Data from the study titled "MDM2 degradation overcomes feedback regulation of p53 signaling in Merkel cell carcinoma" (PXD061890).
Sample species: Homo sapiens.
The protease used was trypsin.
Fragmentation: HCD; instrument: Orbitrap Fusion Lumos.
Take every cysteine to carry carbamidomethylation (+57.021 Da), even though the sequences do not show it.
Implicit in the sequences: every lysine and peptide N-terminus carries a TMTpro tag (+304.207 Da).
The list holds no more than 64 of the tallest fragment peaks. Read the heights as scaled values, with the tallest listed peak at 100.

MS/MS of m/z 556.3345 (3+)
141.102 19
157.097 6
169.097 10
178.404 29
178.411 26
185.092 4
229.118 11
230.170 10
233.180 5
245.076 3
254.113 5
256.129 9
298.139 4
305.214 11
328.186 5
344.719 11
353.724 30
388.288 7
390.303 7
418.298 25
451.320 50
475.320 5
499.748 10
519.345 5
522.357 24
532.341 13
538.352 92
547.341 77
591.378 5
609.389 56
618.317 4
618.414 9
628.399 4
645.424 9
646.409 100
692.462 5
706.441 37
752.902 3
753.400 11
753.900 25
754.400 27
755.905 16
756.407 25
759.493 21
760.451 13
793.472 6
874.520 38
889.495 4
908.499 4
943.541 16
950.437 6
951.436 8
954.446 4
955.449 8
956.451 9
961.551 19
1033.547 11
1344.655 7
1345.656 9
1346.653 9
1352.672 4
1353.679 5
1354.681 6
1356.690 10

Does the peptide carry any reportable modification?
No.

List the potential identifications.
#1 IEVLDSPASK, almost certain, 99%

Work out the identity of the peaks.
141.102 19 int PA-CO
157.097 6 int SP-CO
169.097 10 int PA
178.404 29 ?
178.411 26 ?
185.092 4 int SP
229.118 11 int EV
230.170 10 ?
233.180 5 ?
245.076 3 ?
254.113 5 ?
256.129 9 int SPA
298.139 4 ?
305.214 11 intact tag
328.186 5 int VLD
344.719 11 y4-H2O²⁺
353.724 30 y4²⁺
388.288 7 ?
390.303 7 a1
418.298 25 b1
451.320 50 y1
475.320 5 ?
499.748 10 ?
519.345 5 a2
522.357 24 ?
532.341 13 ?
538.352 92 y2
547.341 77 b2
591.378 5 y3-H2O
609.389 56 y3
618.317 4 ?
618.414 9 a3
628.399 4 b3-H2O
645.424 9 ?
646.409 100 b3
692.462 5 ?
706.441 37 y4
752.902 3 ?
753.400 11 ?
753.900 25 ?
754.400 27 ?
755.905 16 ?
756.407 25 ?
759.493 21 b4
760.451 13 ?
793.472 6 y5
874.520 38 b5
889.495 4 ?
908.499 4 y6
943.541 16 b6-H2O
950.437 6 ?
951.436 8 ?
954.446 4 ?
955.449 8 ?
956.451 9 ?
961.551 19 b6
1033.547 11 ?
1344.655 7 ?
1345.656 9 ?
1346.653 9 ?
1352.672 4 ?
1353.679 5 ?
1354.681 6 ?
1356.690 10 ?

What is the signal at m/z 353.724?
The m/z 353.724 peak is y4²⁺, meaning the last 4 residues (PASK), charge 2+.

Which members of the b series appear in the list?
b1, b2, b3, b4, b5 and b6.

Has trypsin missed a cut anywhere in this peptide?
Missed sites: 0.

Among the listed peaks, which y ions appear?
y1, y2, y3, y4, y5 and y6.